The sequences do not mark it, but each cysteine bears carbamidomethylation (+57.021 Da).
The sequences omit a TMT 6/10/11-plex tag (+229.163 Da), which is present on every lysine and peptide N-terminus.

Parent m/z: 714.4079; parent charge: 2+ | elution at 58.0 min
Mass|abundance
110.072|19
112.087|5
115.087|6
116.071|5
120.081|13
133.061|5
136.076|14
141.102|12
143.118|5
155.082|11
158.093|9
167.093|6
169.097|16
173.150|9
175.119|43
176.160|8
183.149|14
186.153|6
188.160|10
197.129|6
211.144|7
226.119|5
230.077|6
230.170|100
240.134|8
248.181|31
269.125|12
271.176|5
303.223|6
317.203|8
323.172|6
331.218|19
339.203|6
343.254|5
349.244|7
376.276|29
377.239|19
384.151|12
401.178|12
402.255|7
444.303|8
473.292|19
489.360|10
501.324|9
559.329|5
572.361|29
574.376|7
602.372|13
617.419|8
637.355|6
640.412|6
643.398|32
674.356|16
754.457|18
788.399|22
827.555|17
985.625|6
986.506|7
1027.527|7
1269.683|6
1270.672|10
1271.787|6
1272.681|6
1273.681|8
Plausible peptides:
#1 SLEDNPAALLR, 99%
Modifications: only the fixed ones | Molecular formula: C59[13C]4H107N16[15N]O20 | Precursor mass error: +2.1 ppm | Matched intensity: 30% | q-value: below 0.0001 | Measured neutral mass: 1426.801 Da | Residues the ladder does not order: L2-E3, P6-A8
Fragment ions:
mz,ion
175.119,y1
640.412,y6
754.457,y7
317.203,b1
559.329,b3
674.356,b4
788.399,b5
1027.527,b8
158.093,y1-17
271.176,y2-17
112.087,Imm-R-17
230.170,intact tag
Probably mixed in: TLGTPLQLK (2+, m/z 714.96): y1 376.276, b2 444.303, y2 489.360, b3 501.324, b4 602.372, y3 617.419, y5 827.555, y7 985.625

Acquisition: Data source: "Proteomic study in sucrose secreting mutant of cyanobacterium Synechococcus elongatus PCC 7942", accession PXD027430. The origin of the sample is Synechococcus elongatus PCC 7942 = FACHB-805. Proteomic analysis of a Synechococcus elongatus PCC 7942 strain engineered for inducible sucrose secretion, to see how sucrose export changes the proteome. Samples were TMT-labelled and pooled, so the single run holds several conditions mixed together. Experimental condition: strain: PCC 7942. For digestion, trypsin was used. MS/MS acquired on Q Exactive HF.